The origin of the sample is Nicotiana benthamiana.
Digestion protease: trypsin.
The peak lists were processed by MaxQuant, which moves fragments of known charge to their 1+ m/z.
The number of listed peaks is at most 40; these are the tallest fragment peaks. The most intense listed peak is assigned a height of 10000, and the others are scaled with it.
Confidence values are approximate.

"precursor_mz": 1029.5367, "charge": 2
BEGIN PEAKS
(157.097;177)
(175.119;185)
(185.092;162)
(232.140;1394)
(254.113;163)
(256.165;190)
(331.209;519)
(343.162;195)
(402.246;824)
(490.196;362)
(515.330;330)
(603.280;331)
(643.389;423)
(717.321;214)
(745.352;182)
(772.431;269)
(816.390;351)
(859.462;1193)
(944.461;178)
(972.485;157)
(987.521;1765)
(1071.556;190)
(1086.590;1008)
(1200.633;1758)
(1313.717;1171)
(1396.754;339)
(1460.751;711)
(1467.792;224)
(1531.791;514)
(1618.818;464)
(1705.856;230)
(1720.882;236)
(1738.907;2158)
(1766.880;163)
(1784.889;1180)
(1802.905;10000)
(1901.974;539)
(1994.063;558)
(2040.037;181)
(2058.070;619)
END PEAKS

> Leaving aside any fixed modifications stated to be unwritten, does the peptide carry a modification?
Yes. The peptide carries the following: oxidation on M8.

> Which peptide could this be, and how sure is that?
VGVPSSAM(ox)LNVQSEQLAVGR (0.99)

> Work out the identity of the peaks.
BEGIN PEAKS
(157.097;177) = b2
(175.119;185) = y1
(185.092;162) = internal PS
(232.140;1394) = y2
(254.113;163) = n/a
(256.165;190) = b3
(331.209;519) = y3
(343.162;195) = internal PSSA
(402.246;824) = y4
(490.196;362) = internal PSSAM(ox)
(515.330;330) = y5
(603.280;331) = internal PSSAM(ox)L
(643.389;423) = y6
(717.321;214) = n/a
(745.352;182) = b8
(772.431;269) = y7
(816.390;351) = n/a
(859.462;1193) = y8
(944.461;178) = n/a
(972.485;157) = b10
(987.521;1765) = y9
(1071.556;190) = b11
(1086.590;1008) = y10
(1200.633;1758) = y11
(1313.717;1171) = y12
(1396.754;339) = y13-CH4SO
(1460.751;711) = y13
(1467.792;224) = y14-CH4SO
(1531.791;514) = y14
(1618.818;464) = y15
(1705.856;230) = y16
(1720.882;236) = n/a
(1738.907;2158) = y17-CH4SO
(1766.880;163) = n/a
(1784.889;1180) = y17-H2O
(1802.905;10000) = y17
(1901.974;539) = y18
(1994.063;558) = n/a
(2040.037;181) = n/a
(2058.070;619) = precursor
END PEAKS

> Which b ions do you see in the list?
b2, b3, b8, b10 and b11.

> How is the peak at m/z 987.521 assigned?
At m/z 987.521 the ion is y9, which denotes the last 9 residues (QSEQLAVGR), charge 1+.